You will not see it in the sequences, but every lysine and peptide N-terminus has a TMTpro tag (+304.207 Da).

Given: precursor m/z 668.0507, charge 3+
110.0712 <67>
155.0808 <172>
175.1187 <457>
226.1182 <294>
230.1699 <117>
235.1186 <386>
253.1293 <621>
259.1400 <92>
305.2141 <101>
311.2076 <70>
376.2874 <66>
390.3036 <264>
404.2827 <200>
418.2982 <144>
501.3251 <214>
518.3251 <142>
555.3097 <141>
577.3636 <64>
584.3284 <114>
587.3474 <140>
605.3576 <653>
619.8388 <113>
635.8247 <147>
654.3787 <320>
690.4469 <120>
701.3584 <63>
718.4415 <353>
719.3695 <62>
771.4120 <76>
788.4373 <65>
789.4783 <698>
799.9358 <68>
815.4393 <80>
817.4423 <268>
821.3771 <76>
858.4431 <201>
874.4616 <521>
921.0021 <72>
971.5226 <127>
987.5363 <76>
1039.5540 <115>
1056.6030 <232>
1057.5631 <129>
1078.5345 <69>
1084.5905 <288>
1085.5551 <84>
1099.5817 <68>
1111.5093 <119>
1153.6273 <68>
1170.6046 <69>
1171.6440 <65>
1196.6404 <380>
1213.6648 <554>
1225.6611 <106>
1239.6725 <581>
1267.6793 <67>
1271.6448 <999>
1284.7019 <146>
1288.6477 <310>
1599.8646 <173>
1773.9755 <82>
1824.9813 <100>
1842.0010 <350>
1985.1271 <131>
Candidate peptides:
1) VNSLAPGAISGTEGLRR (confidence 99%)
Mods: only the fixed ones
Molecular formula: C79[13C]7H149N25[15N]2O27
Calculated monoisotopic mass: 2001.1292 Da
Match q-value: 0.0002
Protein match: Peroxisomal 2,4-dienoyl-CoA reductase [(3E)-enoyl-CoA-producing] (Decr2, Q9WV68)
Position in protein: 203-219
Organism: Mus musculus
Order not shown by the fragments: P6-S10, G11-E13, G14-R16
Labelled peaks: 789.4783 b5, 605.3576 b3, 1213.6648 y12, 175.1187 y1, 1196.6404 y12-NH3, 718.4415 b4, 226.1182 int(APG), 501.3251 y4, 858.4431 y8-NH3, 404.2827 b1, 1284.7019 y13, 518.3251 b2, 587.3474 b3-H2O, 971.5226 y9-NH3, 690.4469 a4, 305.2141 cleaved tag, 771.4120 y7-NH3, 799.9358 y16++, 1099.5817 y11-NH3, 1267.6793 y13-NH3, 376.2874 a1, 788.4373 y7, 577.3636 a3

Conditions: The specimen is from Mus musculus. Proteins were cut into peptides with trypsin. Instrument | Orbitrap Fusion Lumos.